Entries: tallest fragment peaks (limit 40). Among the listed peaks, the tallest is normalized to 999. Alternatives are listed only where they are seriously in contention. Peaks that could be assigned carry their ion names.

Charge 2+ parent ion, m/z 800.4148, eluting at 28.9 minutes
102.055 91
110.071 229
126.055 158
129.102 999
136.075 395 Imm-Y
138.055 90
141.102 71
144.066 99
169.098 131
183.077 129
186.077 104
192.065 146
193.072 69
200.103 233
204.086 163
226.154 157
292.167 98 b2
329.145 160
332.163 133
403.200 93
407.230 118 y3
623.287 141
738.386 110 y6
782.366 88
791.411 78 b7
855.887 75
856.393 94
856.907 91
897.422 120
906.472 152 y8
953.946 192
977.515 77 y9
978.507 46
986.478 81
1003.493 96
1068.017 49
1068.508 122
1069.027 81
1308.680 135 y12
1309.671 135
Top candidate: YKPAYAPAPAYPKY (0.90)
Elemental formula: C80H110N16O19
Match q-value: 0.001
Organism: Diaphorina citri

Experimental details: Material from Diaphorina citri was analysed. The study develops methods to extract endogenous peptides from the Asian citrus psyllid, the insect vector of the bacteria causing Huanglongbing, and describes its native peptidome with a focus on candidate neuropeptides. Phenol, chloroform/methanol and TCA/acetone extraction methods were compared. The peptides went into the measurement without being digested by a protease. Mass spectrometer used: Orbitrap Fusion Lumos.